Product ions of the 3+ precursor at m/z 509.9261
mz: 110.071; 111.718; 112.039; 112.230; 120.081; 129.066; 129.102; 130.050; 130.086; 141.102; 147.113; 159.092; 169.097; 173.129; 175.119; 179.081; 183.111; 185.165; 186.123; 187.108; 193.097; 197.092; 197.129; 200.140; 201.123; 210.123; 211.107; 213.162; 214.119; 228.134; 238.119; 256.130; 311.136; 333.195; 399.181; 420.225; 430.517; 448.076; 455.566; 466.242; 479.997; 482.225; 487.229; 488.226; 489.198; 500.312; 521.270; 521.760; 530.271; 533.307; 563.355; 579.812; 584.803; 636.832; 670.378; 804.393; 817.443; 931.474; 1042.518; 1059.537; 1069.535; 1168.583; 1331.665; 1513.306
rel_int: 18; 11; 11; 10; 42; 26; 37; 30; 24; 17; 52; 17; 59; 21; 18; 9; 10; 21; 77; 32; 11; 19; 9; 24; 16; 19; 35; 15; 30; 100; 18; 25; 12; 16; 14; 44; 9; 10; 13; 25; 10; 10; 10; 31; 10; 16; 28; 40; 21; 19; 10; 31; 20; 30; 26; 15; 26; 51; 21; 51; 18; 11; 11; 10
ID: [Acetyl]-NVNVQNFHISWK (near certain)
PTMs: acetylation on the N-terminus; Monoisotopic mass: 1526.7630 Da; Precursor error: -4.3 ppm; Backbone bonds with an ion: 10 of 11; Measured neutral mass: 1526.756 Da; Order taken from the database: N1-V2
Peak assignments: imm(H) = 110.071; imm(F) = 120.081; a1 = 129.066; y1-H2O = 129.102; y1-NH3 = 130.086; y1 = 147.113; imm(W) = 159.092; int IS-CO = 173.129; int IS-H2O = 183.111; int VN-CO = 186.123; int IS = 201.123; int VN = 214.119; a2 = 228.134; b2-H2O = 238.119; b2 = 256.130; y2 = 333.195; int NFH = 399.181; y3 = 420.225; y7 2+ = 466.242; y8-H2O 2+ = 521.270; y8-NH3 2+ = 521.760; y8 2+ = 530.271; y4 = 533.307; y9 2+ = 579.812; y10 2+ = 636.832; y5 = 670.378; y6 = 817.443; y7 = 931.474; y8-NH3 = 1042.518; y8 = 1059.537

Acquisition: The origin of the sample is Homo sapiens. Proteins were cut into peptides with trypsin. Ions fragmented via HCD.